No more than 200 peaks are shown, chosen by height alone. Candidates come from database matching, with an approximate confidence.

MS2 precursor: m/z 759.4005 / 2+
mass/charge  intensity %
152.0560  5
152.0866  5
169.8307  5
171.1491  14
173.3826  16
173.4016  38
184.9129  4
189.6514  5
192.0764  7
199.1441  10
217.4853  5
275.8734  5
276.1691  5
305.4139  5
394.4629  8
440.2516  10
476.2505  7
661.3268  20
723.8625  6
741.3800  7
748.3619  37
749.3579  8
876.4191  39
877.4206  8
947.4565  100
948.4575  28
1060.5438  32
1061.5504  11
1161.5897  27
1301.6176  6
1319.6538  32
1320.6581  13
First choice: VVGTTIAQSGQAETR [almost certain]
PTMs: none
Theoretical neutral mass: 1516.7845 Da
Precursor mass error: +1.3 ppm
Explained intensity: 75%
Backbone bonds with an ion: 9 of 14
Protein match: Uncharacterized protein (FEAC_28590, A0A0D8FT40)
Protein positions: 272-286
Neutral mass: 1516.786 Da
Order not fixed by the main ion series: G3-T4, G10-Q11, A12-E13, T14-R15
Fragment assignments: y9+ (947.4565), y8+ (876.4191), y7+ (748.3619), y13+ (1319.6538), y10+ (1060.5438), y9+ isotope (948.4575), y11+ (1161.5897), y6+ (661.3268), a2+ (171.1491), y13+ isotope (1320.6581), y10+ isotope (1061.5504), b2+ (199.1441), b5-H2O+ (440.2516), y8+ isotope (877.4206), y4+ (476.2505), y2+ (276.1691)

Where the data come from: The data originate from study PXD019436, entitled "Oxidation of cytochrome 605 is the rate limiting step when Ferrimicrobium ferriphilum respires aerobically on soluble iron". The biological source of the sample is Ferrimicrobium acidiphilum DSM 19497. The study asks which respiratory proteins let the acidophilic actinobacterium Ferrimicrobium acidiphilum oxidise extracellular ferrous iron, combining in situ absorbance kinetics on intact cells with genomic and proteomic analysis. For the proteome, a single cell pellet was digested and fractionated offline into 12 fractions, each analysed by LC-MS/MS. Recorded for this sample: run type: fraction series; strain: DSM 19497; material: cells; fraction: basic reverse phase fraction 09. The digest was prepared with trypsin. Which instrument and fragmentation? Orbitrap Fusion and HCD.